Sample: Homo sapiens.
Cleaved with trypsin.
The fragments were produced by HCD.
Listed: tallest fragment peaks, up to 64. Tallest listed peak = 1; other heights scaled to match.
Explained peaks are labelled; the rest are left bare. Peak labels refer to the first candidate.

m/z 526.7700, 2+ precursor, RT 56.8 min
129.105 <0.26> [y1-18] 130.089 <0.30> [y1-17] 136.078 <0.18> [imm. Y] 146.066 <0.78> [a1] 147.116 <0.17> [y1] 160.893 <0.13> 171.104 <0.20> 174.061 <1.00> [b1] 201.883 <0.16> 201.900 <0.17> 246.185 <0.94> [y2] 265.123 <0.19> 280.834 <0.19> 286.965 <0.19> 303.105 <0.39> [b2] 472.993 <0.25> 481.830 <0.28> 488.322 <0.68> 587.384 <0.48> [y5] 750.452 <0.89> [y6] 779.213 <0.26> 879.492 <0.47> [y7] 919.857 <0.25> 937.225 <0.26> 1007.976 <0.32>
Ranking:
1) [Acetyl]-MEYVLEVK: very likely, 90%
Mods: acetylation on the N-terminus
Chemical formula: C48H77N9O15S
Cleavages seen: 5 of 7
Protein: Testis-expressed protein 29 (TEX29, Q8N6K0)
Species: Homo sapiens
Measured neutral mass: 1051.525 Da